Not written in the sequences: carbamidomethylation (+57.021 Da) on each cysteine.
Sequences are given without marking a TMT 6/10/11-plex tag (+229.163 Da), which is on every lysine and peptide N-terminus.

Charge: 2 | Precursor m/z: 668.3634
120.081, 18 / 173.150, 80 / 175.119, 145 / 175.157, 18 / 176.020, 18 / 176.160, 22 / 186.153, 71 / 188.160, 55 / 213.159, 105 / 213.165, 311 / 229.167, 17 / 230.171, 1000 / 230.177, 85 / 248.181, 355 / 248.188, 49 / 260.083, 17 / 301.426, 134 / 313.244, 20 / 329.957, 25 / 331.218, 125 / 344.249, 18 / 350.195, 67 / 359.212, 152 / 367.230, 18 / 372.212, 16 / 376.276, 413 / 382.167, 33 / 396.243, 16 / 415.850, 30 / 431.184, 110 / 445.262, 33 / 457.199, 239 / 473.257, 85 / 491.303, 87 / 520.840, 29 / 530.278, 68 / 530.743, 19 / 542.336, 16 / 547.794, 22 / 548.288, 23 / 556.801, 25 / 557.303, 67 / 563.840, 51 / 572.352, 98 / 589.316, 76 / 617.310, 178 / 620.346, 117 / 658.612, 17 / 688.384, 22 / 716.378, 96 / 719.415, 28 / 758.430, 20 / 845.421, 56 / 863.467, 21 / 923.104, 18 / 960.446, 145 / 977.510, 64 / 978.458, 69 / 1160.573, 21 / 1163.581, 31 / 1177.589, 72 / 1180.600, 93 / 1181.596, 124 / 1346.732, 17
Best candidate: ENGSVEDK
Confidence: almost certain, 99%
Mods: only the fixed ones
Formula: C50[13C]8H96N12[15N]2O21
Calculated mass: 1334.7084 Da
Precursor mass error: +2.9 ppm
Matched intensity: 49%
Cleavages seen: 7 of 7
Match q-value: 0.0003
Order not fixed by the main ion series: none
Interpreted peaks:
y1+	376.276
y2+	491.303
y3+	620.346
y4+	719.415
y6+	863.467
y7+	977.510
b1+	359.212
b2+	473.257
b3+	530.278
b4+	617.310
b5+	716.378
b6+	845.421
b7+	960.446
a1+	331.218
a2+	445.262
a4+	589.316
a5+	688.384
whole tag	230.171

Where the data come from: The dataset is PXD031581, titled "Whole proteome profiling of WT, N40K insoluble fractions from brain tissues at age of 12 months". Sample origin: Mus musculus. Recorded for this sample: run type: fraction series; material: hippocampus; time: 12 months of age; extract: RIPA-insoluble fraction (8 M urea, 2% SDS); tmt mix: wild type and N40K transgenic; fraction: 15. The digestion used trypsin. Acquisition details: instrument Q Exactive HF, fragmentation HCD.